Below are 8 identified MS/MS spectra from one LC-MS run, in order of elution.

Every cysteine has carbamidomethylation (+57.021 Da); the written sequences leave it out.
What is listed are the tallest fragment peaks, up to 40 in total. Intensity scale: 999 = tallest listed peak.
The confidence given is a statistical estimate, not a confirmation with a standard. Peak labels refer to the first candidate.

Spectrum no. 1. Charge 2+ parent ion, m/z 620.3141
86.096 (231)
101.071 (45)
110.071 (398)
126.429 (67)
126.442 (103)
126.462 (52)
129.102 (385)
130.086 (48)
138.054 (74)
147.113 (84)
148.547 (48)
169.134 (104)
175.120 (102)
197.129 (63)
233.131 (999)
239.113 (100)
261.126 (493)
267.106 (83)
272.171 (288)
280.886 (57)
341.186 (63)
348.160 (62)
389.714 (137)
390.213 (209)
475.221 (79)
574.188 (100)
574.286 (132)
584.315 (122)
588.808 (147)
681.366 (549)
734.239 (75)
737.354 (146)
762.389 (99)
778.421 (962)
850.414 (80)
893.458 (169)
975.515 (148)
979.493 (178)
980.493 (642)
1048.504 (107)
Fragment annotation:
* 233.131 = a2
* 778.421 = y7
* 681.366 = y6
* 261.126 = b2
* 86.096 = imm. L/I
* 390.213 = y3
* 979.493 = y9
* 389.714 = y7^2+
* 584.315 = y5
* 175.120 = y1
* 850.414 = b8
* 341.186 = y6^2+
* 197.129 = b2-CH4SO
* 348.160 = b3
Sequence: M(+15.99)ISNPPPPTNR
ID confidence: firm
Modified residues: oxidation on M1 | Cleavages seen: 7 of 10

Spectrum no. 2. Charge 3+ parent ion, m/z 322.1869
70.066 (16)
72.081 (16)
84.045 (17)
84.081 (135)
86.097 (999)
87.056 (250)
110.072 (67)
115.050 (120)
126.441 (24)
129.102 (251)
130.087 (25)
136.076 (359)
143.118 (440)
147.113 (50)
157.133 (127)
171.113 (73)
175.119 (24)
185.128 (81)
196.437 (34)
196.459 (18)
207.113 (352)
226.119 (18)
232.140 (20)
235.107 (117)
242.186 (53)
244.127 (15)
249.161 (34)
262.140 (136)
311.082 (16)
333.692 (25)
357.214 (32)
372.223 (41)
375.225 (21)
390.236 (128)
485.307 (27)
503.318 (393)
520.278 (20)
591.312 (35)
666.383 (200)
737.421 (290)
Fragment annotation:
* 86.097 = imm. L/I
* 143.118 = internal GL-CO
* 503.318 = y4
* 136.076 = imm. Y
* 207.113 = internal AY-CO
* 737.421 = y6
* 129.102 = y1-H2O
* 87.056 = a2
* 666.383 = y5
* 262.140 = y2
* 84.081 = imm. K-NH3
* 390.236 = y3
* 157.133 = internal LA-CO
* 115.050 = b2
* 235.107 = internal AY
* 185.128 = internal LA
* 171.113 = internal GL
* 242.186 = internal LK
* 147.113 = y1
* 372.223 = y3-H2O
* 357.214 = internal LKD
* 485.307 = y4-H2O
* 333.692 = y5^2+
* 130.087 = y1-NH3
* 520.278 = internal YLKD
* 244.127 = y2-H2O
Sequence: GGLAYLKDK
ID confidence: firm
Modified residues: none | Cleavages seen: 7 of 8

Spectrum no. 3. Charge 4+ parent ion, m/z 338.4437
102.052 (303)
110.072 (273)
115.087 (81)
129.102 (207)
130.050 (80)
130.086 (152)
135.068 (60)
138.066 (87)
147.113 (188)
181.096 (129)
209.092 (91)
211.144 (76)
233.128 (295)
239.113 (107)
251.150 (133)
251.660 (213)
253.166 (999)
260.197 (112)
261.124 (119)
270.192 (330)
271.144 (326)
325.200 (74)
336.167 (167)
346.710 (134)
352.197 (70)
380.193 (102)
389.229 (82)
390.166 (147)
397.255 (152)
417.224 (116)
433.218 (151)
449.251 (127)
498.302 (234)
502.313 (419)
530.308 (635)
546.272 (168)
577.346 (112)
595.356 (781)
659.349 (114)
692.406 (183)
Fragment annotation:
* 253.166 = b2-NH3
* 595.356 = y5
* 530.308 = b4
* 502.313 = a4
* 270.192 = b2
* 233.128 = internal PY-CO
* 110.072 = imm. H
* 498.302 = y4
* 129.102 = y1-H2O
* 147.113 = y1
* 692.406 = y6
* 336.167 = internal PTH
* 397.255 = y3
* 130.086 = y1-NH3
* 433.218 = internal PPTH
* 390.166 = internal PYE
* 346.710 = y6^2+
* 251.150 = internal HL
* 449.251 = internal PTHL
* 261.124 = internal PY
* 417.224 = internal RPY
* 659.349 = b5
* 260.197 = y2
* 577.346 = y5-H2O
* 239.113 = internal TH
* 352.197 = internal THL
Sequence: LRPYEPPTHLK
ID confidence: firm
Modified residues: none | Cleavages seen: 8 of 10

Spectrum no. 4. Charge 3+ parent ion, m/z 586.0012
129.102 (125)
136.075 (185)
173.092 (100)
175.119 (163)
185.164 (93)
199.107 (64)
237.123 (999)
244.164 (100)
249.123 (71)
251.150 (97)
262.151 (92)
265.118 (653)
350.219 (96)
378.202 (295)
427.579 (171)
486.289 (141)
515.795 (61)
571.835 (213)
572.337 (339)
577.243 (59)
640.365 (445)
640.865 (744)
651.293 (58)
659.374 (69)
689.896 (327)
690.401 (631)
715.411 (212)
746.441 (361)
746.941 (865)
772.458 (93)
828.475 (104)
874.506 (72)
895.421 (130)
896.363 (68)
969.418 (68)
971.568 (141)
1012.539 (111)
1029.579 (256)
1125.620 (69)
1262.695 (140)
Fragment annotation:
* 237.123 = a2
* 265.118 = b2
* 640.365 = y11^2+
* 746.441 = y13^2+
* 689.896 = y12^2+
* 378.202 = b3
* 1029.579 = y9
* 571.835 = y10^2+
* 715.411 = y6
* 136.075 = imm. Y
* 175.119 = y1
* 1262.695 = y11-NH3
* 251.150 = internal HL
* 350.219 = internal LVH
* 199.107 = internal PT
Sequence: TYLVHLTGRPTTQLR
ID confidence: firm
Modified residues: none | Cleavages seen: 7 of 14

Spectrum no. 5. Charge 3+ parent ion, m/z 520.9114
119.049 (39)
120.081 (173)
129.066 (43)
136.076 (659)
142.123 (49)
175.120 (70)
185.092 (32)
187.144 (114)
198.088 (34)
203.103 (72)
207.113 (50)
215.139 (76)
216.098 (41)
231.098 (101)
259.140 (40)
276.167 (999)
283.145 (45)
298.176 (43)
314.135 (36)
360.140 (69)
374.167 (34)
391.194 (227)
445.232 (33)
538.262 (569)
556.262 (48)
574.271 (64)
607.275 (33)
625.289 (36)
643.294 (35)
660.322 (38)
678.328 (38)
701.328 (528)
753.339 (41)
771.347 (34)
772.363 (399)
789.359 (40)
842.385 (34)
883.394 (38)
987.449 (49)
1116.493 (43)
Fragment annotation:
* 276.167 = y2
* 136.076 = imm. Y
* 538.262 = y4
* 701.328 = y5
* 772.363 = y6
* 391.194 = y3
* 120.081 = imm. F
* 187.144 = a2
* 231.098 = internal TE
* 215.139 = b2
* 203.103 = internal TT
* 175.120 = y1
* 360.140 = internal TEE
* 574.271 = b5
* 987.449 = y8
* 556.262 = b5-H2O
* 298.176 = b3-H2O
* 1116.493 = y9
* 216.098 = internal SQ
* 789.359 = b7
* 259.140 = y2-NH3
* 883.394 = y7-NH3
* 643.294 = b6-H2O
* 374.167 = y3-NH3
* 198.088 = internal SQ-H2O
* 771.347 = b7-H2O
* 842.385 = b8-H2O
* 445.232 = b4
* 185.092 = internal TT-H2O
Sequence: LTTEESQAYFDTR
ID confidence: firm
Modified residues: none | Cleavages seen: 9 of 12

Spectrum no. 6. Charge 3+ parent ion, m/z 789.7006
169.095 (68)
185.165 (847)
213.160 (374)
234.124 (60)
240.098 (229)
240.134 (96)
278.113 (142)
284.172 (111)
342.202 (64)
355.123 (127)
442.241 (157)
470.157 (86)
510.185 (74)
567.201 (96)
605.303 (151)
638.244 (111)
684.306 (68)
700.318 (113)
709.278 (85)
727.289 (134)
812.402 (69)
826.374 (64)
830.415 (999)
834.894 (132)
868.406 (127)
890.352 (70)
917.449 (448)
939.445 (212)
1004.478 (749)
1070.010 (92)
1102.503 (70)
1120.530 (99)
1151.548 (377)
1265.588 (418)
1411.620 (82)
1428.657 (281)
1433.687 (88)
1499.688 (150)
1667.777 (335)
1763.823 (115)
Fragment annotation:
* 830.415 = y7
* 185.165 = a2
* 1004.478 = y9
* 917.449 = y8
* 1265.588 = y11
* 1151.548 = y10
* 213.160 = b2
* 1667.777 = y15
* 1428.657 = y12
* 939.445 = b9
* 442.241 = y4
* 605.303 = y5
* 1499.688 = y13
* 278.113 = internal YN
* 868.406 = b8
* 700.318 = b6
* 284.172 = y2
* 240.134 = internal PAA
* 1411.620 = y12-NH3
* 1102.503 = b10
* 812.402 = y7-H2O
* 684.306 = internal PQYSAH
* 342.202 = b3
Sequence: LVEQDDPAAYNFSSPQYSAHK
ID confidence: firm
Modified residues: none | Cleavages seen: 13 of 20

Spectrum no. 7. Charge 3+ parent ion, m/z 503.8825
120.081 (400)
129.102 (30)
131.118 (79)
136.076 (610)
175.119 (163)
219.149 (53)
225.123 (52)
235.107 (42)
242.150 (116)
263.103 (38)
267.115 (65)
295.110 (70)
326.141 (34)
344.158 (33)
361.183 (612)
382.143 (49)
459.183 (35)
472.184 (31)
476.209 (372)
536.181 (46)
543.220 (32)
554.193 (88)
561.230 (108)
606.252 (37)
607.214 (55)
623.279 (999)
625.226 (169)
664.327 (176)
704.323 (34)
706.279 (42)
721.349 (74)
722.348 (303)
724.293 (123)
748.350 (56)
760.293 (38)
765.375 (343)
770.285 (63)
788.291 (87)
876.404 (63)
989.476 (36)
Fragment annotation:
* 623.279 = y5
* 361.183 = y3
* 136.076 = imm. Y
* 120.081 = imm. F
* 476.209 = y4
* 722.348 = y6
* 625.226 = b6
* 175.119 = y1
* 724.293 = b7-CH4SO
* 561.230 = b6-CH4SO
* 554.193 = b5
* 788.291 = b7
* 295.110 = b2
* 267.115 = a2
* 770.285 = b7-H2O
* 607.214 = b6-H2O
* 382.143 = b3
* 536.181 = b5-H2O
* 235.107 = internal FS
* 263.103 = internal FD
* 760.293 = a7
* 606.252 = y5-NH3
* 459.183 = y4-NH3
* 344.158 = y3-NH3
Sequence: M(+15.99)FSGDAYVFDGER
ID confidence: firm
Modified residues: oxidation on M1 | Cleavages seen: 9 of 12

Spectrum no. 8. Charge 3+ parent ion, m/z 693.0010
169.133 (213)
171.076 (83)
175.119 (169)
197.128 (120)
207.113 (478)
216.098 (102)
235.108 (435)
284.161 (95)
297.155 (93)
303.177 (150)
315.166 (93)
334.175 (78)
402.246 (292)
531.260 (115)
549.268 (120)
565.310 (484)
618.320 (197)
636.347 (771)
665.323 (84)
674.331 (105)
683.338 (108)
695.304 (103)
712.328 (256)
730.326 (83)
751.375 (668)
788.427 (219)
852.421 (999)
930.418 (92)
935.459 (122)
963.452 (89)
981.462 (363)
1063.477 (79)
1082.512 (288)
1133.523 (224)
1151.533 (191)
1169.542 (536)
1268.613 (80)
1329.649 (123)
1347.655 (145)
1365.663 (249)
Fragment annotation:
* 852.421 = y7
* 636.347 = y5
* 751.375 = y6
* 1169.542 = y10
* 565.310 = y4
* 207.113 = a2
* 235.108 = b2
* 981.462 = y8
* 402.246 = y3
* 1082.512 = y9
* 712.328 = b6
* 1365.663 = y12
* 169.133 = internal PV-CO
* 1151.533 = y10-H2O
* 175.119 = y1
* 303.177 = y2
* 1347.655 = y12-H2O
* 549.268 = b5
* 197.128 = internal PV
* 531.260 = b5-H2O
* 683.338 = y12^2+
* 674.331 = y12-H2O^2+
* 695.304 = b6-NH3
* 216.098 = internal NT
* 284.161 = internal PVS
* 315.166 = internal VNT
* 297.155 = internal VNT-H2O
* 963.452 = y8-H2O
* 1268.613 = y11
* 334.175 = b3
Sequence: AYVNTYPVSTETDAYVQR
ID confidence: firm
Modified residues: none | Cleavages seen: 15 of 17

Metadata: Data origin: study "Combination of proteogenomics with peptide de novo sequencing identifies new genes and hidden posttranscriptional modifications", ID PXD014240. Species: Sordaria macrospora. Recorded for this sample: strain: R19027 (wild type); genotype: wild type; genome: PRJNA391581; material: mycelium; time: 7 days; medium: BMM liquid medium; method: trypsin digestion, pH 8. Digestion was done with trypsin.